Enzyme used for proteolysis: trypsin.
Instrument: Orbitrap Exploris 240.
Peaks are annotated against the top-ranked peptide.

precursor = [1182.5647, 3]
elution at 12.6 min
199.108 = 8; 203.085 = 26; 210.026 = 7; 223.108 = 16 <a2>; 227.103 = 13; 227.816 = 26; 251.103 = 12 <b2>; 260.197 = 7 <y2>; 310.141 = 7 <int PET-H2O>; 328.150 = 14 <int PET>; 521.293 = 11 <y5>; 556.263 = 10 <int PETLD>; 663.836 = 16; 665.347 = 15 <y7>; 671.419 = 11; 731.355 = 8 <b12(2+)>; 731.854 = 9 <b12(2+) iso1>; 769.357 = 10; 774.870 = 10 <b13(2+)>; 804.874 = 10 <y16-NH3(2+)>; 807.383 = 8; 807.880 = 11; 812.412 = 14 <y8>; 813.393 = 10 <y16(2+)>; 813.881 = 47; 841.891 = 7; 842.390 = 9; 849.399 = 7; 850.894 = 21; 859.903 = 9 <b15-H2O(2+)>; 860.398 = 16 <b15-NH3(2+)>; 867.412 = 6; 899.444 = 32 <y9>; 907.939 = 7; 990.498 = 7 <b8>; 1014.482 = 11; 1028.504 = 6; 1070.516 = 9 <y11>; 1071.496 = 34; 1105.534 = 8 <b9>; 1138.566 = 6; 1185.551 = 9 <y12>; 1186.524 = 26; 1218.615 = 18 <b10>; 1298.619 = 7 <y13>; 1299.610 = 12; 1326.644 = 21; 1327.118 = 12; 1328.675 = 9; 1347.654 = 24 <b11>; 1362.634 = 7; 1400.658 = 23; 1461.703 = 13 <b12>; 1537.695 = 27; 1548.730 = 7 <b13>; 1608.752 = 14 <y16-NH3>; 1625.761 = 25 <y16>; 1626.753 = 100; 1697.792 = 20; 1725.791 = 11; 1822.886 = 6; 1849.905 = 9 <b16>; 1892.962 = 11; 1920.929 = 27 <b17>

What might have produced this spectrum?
{"SYLNDQLRDLENSTSLAPETLDGNSFGSSSSKL": 0.99}

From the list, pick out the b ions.
b2, b8, b9, b10, b11, b12, b13, b16 and b17.

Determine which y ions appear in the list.
y2, y5, y7, y8, y9, y11, y12, y13 and y16.

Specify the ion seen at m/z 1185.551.
What appears at m/z 1185.551 is y12, namely the last 12 residues (DGNSFGSSSSKL), charge 1+.

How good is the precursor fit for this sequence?
A theoretical m/z of 1182.5675 puts the error at -2.3 ppm.